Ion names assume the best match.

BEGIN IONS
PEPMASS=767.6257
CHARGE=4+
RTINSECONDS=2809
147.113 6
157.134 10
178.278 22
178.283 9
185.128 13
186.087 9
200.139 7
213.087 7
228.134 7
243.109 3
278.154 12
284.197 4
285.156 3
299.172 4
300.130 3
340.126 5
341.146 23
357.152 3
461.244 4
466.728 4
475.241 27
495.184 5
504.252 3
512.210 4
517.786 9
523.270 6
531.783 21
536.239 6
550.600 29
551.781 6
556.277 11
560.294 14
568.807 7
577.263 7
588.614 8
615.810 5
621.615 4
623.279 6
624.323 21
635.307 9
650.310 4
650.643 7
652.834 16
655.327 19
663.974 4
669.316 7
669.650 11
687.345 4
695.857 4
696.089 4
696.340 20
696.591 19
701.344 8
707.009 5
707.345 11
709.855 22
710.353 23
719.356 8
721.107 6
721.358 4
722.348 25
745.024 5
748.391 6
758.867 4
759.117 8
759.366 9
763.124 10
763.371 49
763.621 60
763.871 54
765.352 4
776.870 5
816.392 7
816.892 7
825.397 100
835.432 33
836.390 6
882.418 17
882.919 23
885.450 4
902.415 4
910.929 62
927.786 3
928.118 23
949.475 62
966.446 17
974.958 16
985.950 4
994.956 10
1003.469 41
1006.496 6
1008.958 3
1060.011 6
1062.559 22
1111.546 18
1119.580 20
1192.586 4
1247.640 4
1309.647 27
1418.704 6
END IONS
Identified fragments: y1 +K = 147.113 | y2 +M = 278.154 | y4 +EE = 536.239 | y5 +V = 635.307 | y6 +I = 748.391 | y7 +H = 885.450 | y9 +PE = 1111.546 | y9++ = 556.277 | y11 +PT = 1309.647 | y11++ = 655.327 | y12++ +Q = 719.356 | y13++ +D = 776.870 | y14++ +P = 825.397 | y14+++ = 550.600 | y15++ +N = 882.418 | y15+++ = 588.614 | y16++ +G = 910.929 | y17++ +Q = 974.958 | y17+++ = 650.310 | y18++ +G = 1003.469 | y18+++ = 669.316 | y19++ +L = 1060.011 | y19+++ = 707.009 | y20+++ +N = 745.024 | b2 +LA = 185.128 | b6 = 623.279 | b7 +V = 722.348 | b8 +I = 835.432 | b9 +N = 949.475 | b9++ = 475.241 | b10 +L = 1062.559 | b10++ = 531.783 | b11 +G = 1119.580 | b11++ = 560.294 | b12 +Q = 1247.640 | b12++ = 624.323 | b13++ +G = 652.834 | b14 +N = 1418.704 | b14++ = 709.855 | y12-H2O++ = 710.353 | y14-H2O++ = 816.392 | y16-NH3++ = 902.415 | y17-NH3++ = 966.446 | y18-NH3++ = 994.956 | b9-NH3++ = 466.728 | b10-NH3++ = 523.270 | b11-NH3++ = 551.781 | b12-NH3++ = 615.810 | b14-NH3++ = 701.344 | a2 = 157.134 | parent-H2O++++ = 763.124 | parent-NH3++++ = 763.371 | internal GQ = 186.087 | internal IN-CO = 200.139 | internal PD = 213.087 | internal IN = 228.134 | internal GQG = 243.109 | internal NLG = 285.156 | internal LGQ = 299.172 | internal QGN = 300.130 | internal PDQ = 341.146 | internal GQGN = 357.152 | y17+++ 13C = 650.643 | y18+++ 13C = 669.650 | y19+++ 13C = 707.345 | parent-NH3++++ 13C = 763.621 | parent-NH3++++ 13C2 = 763.871 | y14-H2O++ 13C = 816.892 | y15++ 13C = 882.919
Leading candidate: LAEGHDVINLGQGNPDQPTPEHIVEEMK
Conf.: 99%
Mods: none
Calculated mass: 3066.4717 Da
Bond coverage: 20 of 27
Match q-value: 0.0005
Source protein: L-glutamine--4-(methylsulfanyl)-2-oxobutanoate aminotransferase (mtnE, O31665)
Position in protein: 28-55
Organism: Bacillus subtilis
Observed mass: 3066.474 Da

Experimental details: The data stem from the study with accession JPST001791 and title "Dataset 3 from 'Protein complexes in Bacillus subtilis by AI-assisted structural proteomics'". This sample is of Bacillus subtilis subsp. subtilis str. 168 origin. Cells crosslinked in suspension with DSSO, lysed; soluble proteome fractionated by protein SEC into pools; tryptic digestion; crosslinked peptides enriched by SCX and separated by peptide SEC; Orbitrap Fusion Lumos or Q Exactive HF LC-MS/MS. Sample details: strain: 168; material: cells, soluble proteome; treatment: in-cell crosslinking with DSSO; extract: crosslinked peptides enriched by cation exchange and size exclusion chromatography. Peptides were produced with trypsin as the protease. Data were collected on Orbitrap Fusion Lumos.